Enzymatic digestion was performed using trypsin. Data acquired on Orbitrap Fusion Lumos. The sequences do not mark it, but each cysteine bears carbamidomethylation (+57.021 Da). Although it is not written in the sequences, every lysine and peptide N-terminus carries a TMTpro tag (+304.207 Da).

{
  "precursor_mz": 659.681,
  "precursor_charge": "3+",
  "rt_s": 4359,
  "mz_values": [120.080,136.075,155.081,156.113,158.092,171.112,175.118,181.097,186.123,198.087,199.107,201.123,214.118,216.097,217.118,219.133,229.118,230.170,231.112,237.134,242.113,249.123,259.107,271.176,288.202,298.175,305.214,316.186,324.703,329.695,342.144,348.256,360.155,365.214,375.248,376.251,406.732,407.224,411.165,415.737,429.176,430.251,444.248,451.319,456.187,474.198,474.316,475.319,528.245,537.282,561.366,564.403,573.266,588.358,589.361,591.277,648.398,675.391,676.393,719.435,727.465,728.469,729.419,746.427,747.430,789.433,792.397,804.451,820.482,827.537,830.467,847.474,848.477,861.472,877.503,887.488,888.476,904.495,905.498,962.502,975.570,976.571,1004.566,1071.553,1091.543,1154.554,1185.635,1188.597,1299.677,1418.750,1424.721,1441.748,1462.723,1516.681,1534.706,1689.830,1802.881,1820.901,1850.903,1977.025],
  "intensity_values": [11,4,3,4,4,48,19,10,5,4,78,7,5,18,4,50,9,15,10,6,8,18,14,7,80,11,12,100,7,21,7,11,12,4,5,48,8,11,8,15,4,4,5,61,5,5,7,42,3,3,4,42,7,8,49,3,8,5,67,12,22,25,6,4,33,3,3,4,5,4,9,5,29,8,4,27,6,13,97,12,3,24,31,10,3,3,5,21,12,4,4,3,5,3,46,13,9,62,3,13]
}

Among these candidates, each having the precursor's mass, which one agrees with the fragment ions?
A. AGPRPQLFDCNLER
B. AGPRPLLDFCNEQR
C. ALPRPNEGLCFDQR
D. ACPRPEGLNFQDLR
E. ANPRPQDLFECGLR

The answer is D, ACPRPEGLNFQDLR. Matched b and y fragment ions: 2 for A, 2 for B, 2 for C, 12 for D and 4 for E.

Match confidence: confident
Ions assigned: 175.12: y1 | 288.20: y2 | 792.40: y6 | 962.50: y8 | 1091.54: y9 | 1188.60: y10 | 1441.75: y12 | 376.25: b1 | 789.43: b4 | 1185.64: b8 | 1299.68: b9 | 1689.83: b12 | 158.09: y1-NH3 | 271.18: y2-NH3 | 1424.72: y12-NH3 | 348.26: a1 | 1977.03: prec | 120.08: imm. F | 305.21: whole tag
Further peaks fit a co-eluting peptide: AVNSATGVPTV, charge 2, m/z 660.38; its peaks: 219.13: y2 | 316.19: y3 | 475.32: b2 | 589.36: b3 | 676.39: b4 | 747.43: b5 | 848.48: b6 | 905.50: b7 | 1004.57: b8